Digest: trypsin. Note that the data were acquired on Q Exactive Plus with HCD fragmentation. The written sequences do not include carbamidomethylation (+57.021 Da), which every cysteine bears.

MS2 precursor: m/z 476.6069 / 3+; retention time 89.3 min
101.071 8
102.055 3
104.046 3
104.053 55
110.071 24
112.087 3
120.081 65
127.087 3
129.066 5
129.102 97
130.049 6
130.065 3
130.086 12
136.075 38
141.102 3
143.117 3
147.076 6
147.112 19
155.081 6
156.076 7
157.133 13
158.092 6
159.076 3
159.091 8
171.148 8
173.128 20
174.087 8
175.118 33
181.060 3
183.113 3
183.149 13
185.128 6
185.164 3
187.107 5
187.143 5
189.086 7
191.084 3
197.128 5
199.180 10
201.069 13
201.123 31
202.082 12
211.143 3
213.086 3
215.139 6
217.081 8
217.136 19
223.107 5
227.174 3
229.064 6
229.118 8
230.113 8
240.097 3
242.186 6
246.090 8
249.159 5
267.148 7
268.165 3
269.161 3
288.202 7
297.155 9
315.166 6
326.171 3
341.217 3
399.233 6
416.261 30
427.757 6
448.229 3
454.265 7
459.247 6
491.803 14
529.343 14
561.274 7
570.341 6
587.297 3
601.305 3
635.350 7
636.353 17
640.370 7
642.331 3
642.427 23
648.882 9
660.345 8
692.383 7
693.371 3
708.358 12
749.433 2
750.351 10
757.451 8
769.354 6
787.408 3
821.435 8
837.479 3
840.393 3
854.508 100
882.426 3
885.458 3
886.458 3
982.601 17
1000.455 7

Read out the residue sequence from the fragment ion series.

The precursor, m/z 476.6069 with charge state 3+, has neutral mass 1426.799 Da.

For the y series, read from the C-terminus and start from water plus a proton (19.018):
y1 175.118: +156.100 = R
y2 288.202: +113.084 = L/I
y3 416.261: +128.059 = Q
y4 529.343: +113.082 = L/I
y5 642.427: +113.084 = L/I
y6 757.451: +115.024 = D
y7 854.508: +97.057 = P
y8 982.601: +128.093 = K
End of the y ladder to MH+: 445.21 = residues not identified by this step

So far the sequence reads <gap 445.21>KPDLLQLR, with masses in place of the unread parts. L = Leu or Ile.

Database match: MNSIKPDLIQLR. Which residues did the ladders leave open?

The gap of 445.21 is MNSI, calculated 445.200.
The whole peptide comes to 1426.797 Da, against 1426.799 measured.

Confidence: confident, 99%
Peak identities:
  101.071 imm Q
  104.053 imm M
  112.087 imm R-NH3
  158.092 y1-NH3
  175.118 y1
  229.064 b2-NH3
  246.090 b2
  288.202 y2
  297.155 int NSI-H2O
  315.166 int NSI
  326.171 int PDL
  399.233 y3-NH3
  416.261 y3
  427.757 y7^2+
  454.265 int IKPD
  491.803 y8^2+
  529.343 y4
  640.370 y11-NH3^2+
  642.427 y5
  648.882 y11^2+
  757.451 y6
  769.354 b7-NH3
  837.479 y7-NH3
  854.508 y7
  982.601 y8